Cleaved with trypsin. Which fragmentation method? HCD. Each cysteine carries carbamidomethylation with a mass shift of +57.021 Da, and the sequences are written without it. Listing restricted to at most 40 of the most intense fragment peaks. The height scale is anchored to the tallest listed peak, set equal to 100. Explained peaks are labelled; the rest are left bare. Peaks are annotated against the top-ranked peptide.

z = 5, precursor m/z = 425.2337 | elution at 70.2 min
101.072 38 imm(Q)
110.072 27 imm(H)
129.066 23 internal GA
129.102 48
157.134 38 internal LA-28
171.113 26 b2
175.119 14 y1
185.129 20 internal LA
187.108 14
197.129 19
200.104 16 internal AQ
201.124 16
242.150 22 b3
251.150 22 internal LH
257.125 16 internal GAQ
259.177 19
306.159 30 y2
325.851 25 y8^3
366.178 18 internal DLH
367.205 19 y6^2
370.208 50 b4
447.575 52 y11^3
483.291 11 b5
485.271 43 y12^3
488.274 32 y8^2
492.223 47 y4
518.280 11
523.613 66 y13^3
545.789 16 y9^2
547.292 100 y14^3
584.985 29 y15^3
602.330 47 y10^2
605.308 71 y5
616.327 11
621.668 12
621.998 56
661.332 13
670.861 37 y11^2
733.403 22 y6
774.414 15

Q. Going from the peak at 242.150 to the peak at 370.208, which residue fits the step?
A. Subtraction gives 128.058, which matches the residue mass of glutamine (Q) (128.059).

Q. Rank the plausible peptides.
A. LGAQLADLHLDNKKLGEMR
Certainty: 99%
Runners-up: none in contention

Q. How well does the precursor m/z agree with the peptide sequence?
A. The calculated m/z is 425.2346, so the error is -2.0 ppm.

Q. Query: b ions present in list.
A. b2, b3, b4 and b5.

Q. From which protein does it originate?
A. Ketosamine-3-kinase (FN3KRP, Q9HA64), residues 103 to 121.

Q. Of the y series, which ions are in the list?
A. y1, y2, y4, y5, y6, y8, y9, y10, y11, y12, y13, y14 and y15.